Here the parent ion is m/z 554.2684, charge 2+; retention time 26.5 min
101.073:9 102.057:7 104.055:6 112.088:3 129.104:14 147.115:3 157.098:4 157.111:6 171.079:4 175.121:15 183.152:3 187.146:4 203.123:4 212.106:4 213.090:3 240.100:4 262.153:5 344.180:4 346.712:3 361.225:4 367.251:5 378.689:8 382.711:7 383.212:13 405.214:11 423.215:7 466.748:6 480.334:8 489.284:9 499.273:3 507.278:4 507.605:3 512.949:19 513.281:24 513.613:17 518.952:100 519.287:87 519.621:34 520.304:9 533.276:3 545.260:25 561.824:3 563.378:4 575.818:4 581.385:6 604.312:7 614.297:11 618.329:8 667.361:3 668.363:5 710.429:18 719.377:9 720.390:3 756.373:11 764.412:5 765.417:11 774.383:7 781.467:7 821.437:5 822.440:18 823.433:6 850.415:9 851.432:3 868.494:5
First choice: QEMTEQVSR, probability 99%
Mods: none; Elemental formula: C43H74N14O18S; Theoretical neutral mass: 1106.5026 Da; Bond coverage: 7 of 8; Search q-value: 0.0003; Protein match: UvrABC system protein B (uvrB, A0A9Q3SW02); Measured neutral mass: 1106.522 Da
Identified fragments: 101.07 [a1]; 102.06 [E immonium]; 104.06 [M immonium]; 112.09 [R-NH3 immonium]; 157.11 [y1-H2O]; 175.12 [y1]; 240.10 [b2-H2O]; 262.15 [y2]; 361.23 [y3]; 489.28 [y4]; 545.26 [precursor-H2O++]; 618.33 [y5]; 719.38 [y6]; 850.42 [y7]

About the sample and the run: Conditions of this sample: material: bacterial cells; medium: meat simulation medium; time: exponential growth phase. Digestion of the proteins employed trypsin. Data were collected with HCD fragmentation on Q Exactive HF-X.